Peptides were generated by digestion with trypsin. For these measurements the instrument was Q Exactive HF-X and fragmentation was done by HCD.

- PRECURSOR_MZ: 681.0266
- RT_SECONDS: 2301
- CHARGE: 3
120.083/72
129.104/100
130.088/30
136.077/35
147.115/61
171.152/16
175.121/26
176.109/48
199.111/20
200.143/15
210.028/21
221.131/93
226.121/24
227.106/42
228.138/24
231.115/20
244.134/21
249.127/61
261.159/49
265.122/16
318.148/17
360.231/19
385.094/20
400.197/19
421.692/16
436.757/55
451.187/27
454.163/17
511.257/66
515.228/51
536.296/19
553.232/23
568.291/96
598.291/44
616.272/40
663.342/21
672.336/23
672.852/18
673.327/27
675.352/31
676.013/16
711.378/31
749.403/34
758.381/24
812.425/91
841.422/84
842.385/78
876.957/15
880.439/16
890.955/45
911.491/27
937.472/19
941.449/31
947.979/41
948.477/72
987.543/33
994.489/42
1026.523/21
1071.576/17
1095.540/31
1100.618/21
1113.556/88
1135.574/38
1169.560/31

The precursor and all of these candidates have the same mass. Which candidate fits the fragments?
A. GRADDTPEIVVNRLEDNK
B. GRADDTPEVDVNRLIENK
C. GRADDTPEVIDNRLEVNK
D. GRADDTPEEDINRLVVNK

Best fit: C
A count of matched b and y ions gives 8 for A, 10 for B, 14 for C and 10 for D.

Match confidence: 0.99
Identified fragments: 129.104 -> y1-H2O, 812.425 -> y14-H2O^2, 841.422 -> b15^2, 842.385 -> b8, 948.477 -> b17^2 isotope, 147.115 -> y1, 436.757 -> y7^2, 515.228 -> b5, 261.159 -> y2, 890.955 -> b16^2, 947.979 -> b17^2, 616.272 -> b6, 987.543 -> y8, 1169.560 -> b11, 675.352 -> parent-NH3^3, 941.449 -> b9, 130.088 -> y1-NH3, 244.134 -> y2-NH3, 1100.618 -> y9, 400.197 -> b4, 360.231 -> y3, 421.692 -> b8^2